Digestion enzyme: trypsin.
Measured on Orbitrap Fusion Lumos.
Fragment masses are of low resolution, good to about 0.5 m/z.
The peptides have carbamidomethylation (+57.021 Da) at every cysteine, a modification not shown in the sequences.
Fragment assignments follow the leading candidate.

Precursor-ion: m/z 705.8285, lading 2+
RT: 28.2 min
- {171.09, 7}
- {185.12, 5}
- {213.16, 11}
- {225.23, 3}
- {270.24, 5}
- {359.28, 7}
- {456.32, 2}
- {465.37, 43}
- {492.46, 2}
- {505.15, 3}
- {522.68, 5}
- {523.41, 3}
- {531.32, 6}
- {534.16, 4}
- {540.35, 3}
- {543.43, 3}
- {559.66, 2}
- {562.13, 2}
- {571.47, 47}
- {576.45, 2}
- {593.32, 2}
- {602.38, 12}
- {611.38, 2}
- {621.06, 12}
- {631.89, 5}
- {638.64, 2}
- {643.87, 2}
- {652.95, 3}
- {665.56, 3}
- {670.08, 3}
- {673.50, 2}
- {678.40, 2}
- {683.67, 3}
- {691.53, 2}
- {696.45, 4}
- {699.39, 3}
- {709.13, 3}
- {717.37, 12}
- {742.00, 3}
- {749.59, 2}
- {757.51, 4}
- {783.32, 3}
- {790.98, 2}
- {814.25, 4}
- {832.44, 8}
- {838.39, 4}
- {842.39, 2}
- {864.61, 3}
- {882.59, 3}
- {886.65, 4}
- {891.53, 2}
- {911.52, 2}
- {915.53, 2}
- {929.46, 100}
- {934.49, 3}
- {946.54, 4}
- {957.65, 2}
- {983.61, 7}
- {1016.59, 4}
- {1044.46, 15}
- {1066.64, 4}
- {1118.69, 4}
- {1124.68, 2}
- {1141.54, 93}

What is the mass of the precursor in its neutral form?
First m/z − 1.00728, then × 2: 1409.642 Da.

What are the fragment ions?
359.28: y(3)
531.32: y(5)
602.38: y(6)
717.37: y(7)
832.44: y(8)
929.46: y(9)
465.37: y(9)++
1044.46: y(10)
1141.54: y(11)
571.47: y(11)++
621.06: y(12)++
171.09: b(2)
270.24: b(3)
699.39: y(7)-H2O
911.52: y(9)-H2O

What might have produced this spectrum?
  GLVPDPDDAGDSPR [0.99]